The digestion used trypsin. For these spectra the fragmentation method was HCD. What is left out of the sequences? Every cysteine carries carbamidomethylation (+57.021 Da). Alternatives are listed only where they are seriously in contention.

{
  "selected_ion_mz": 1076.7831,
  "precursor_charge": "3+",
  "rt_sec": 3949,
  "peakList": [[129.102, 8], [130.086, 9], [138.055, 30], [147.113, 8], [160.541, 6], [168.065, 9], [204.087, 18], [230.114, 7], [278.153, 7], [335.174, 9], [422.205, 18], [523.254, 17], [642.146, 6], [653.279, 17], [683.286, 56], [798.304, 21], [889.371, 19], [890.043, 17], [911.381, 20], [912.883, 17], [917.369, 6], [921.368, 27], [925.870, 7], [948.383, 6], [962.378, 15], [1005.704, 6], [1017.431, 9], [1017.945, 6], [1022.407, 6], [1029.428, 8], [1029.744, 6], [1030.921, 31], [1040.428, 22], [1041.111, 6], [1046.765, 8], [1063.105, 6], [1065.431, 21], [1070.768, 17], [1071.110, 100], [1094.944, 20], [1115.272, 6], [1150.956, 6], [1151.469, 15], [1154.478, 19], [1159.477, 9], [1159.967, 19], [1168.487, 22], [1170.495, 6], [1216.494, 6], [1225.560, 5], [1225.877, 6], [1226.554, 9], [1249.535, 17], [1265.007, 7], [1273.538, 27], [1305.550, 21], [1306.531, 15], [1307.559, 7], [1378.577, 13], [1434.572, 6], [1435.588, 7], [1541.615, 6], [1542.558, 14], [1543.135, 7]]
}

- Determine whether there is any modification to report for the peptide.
  Yes, the peptide bears deamidation on N6.

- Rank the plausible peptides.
  AASMSN[+0.9840]RSDKAEEQCQEHQELDCTSGMK 0.99

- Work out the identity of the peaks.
  * 147.113 = y1
* 278.153 = y2
* 335.174 = y3
* 422.205 = y4
* 523.254 = y5
* 683.286 = y6
* 798.304 = y7
* 911.381 = y8
* 1040.428 = y9
* 1168.487 = y10
* 1305.550 = y11
* 653.279 = y11(2+)
* 1434.572 = y12
* 925.870 = y15(2+)
* 1154.478 = y19(2+)
* 230.114 = b3
* 921.368 = b9
* 1249.535 = b12
* 1378.577 = b13
* 962.378 = b17(2+)
* 1030.921 = b18(2+)
* 1094.944 = b19(2+)
* 1159.477 = b20(2+)
* 1273.538 = b22(2+)
* 1541.615 = b27(2+)
* 129.102 = y1-H2O
* 130.086 = y1-NH3
* 1151.469 = y10-NH3
* 917.369 = y15-NH3(2+)
* 889.371 = b16-NH3(2+)
* 1022.407 = b18-NH3(2+)
* 1150.956 = b20-NH3(2+)
* 1265.007 = b22-NH3(2+)
* 1070.768 = precursor-H2O(3+)
* 1071.110 = precursor-NH3(3+)

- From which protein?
  A-kinase anchor protein 4 (AKAP4, Q5JQC9), residues 663 to 690.